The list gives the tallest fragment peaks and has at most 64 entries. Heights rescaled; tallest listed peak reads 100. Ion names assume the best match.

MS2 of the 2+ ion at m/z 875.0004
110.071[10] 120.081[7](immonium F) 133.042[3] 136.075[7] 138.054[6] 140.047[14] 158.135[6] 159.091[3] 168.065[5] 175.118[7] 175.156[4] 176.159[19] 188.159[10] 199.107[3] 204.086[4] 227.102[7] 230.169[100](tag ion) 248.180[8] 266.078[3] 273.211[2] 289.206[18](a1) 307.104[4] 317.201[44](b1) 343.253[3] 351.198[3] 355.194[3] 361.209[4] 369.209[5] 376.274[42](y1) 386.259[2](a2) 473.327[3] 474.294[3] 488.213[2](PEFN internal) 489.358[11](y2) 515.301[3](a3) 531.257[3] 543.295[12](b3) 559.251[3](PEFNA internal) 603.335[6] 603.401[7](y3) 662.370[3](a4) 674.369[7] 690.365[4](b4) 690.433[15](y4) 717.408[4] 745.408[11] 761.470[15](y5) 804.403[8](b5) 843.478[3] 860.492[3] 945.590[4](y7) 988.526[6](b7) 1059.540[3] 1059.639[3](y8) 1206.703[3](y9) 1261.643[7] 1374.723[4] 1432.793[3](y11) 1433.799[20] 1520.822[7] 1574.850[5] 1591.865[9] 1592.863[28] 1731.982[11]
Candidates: {"[TMT6plex]-SPEFNALASNIK[TMT6plex]": "99%"}
Modified residues: a TMT 6/10/11-plex tag on the N-terminus and a TMT 6/10/11-plex tag on K12
Chemical formula: C73[13C]8H131N17[15N]2O23
Mass error: -0.7 ppm
Explained intensity: 53%
Bonds covered: 9 of 11
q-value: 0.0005
Taxon: Nematostella vectensis
Precursor neutral mass: 1747.986 Da

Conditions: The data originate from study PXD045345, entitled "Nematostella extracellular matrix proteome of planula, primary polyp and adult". Sample from Nematostella vectensis. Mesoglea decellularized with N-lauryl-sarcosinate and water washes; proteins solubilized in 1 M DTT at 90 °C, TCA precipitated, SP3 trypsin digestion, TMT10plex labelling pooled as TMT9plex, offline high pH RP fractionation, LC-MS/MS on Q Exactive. The sample: material: decellularized mesoglea (extracellular matrix). The proteins were cleaved with trypsin. Analysis was carried out on Q Exactive.